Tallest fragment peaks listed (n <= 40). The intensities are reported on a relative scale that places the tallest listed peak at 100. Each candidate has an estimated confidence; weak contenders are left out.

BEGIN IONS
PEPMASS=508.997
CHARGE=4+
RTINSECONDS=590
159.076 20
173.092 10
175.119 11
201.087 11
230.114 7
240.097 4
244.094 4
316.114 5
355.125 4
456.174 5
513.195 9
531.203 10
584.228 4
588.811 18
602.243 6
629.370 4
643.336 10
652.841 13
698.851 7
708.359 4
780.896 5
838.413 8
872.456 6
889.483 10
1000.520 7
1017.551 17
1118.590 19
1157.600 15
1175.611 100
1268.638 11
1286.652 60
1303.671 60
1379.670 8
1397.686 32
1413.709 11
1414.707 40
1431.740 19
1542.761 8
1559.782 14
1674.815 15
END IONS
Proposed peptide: SAAEDGAQQGTQNETLTRR - high, 99%
Modifications: none; Formula: C79H133N29O34; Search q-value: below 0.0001; Taxon: Sordaria macrospora
Matched peaks: y10 (1175.611); y11-NH3 (1286.652); y11 (1303.671); y12-NH3 (1414.707); b2 (159.076); y12 (1431.740); y9 (1118.590); y8 (1017.551); y15 (1674.815); y10-H2O (1157.600); y14 (1559.782); y12-H2O (1413.709); int(AE) (201.087); y1 (175.119); int(AE-CO) (173.092); y11-H2O²⁺ (643.336); b6 (531.203); y7 (889.483); b6-H2O (513.195); y14-NH3 (1542.761); b3 (230.114); y8-NH3 (1000.520); b7 (602.243); y7-NH3 (872.456); b5-H2O (456.174); int(AED) (316.114); b7-H2O (584.228); int(NE) (244.094); y5-NH3 (629.370)

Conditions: The sample was taken from Sordaria macrospora. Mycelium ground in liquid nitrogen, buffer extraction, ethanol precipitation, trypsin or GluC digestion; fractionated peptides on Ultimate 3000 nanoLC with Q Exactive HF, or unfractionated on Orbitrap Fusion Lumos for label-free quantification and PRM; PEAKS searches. Experimental condition: strain: R19027 (wild type); genotype: wild type; genome: PRJNA391581; material: mycelium; time: 7 days; medium: BMM liquid medium; method: trypsin digestion, pH 8. The peptides come from proteins digested with trypsin.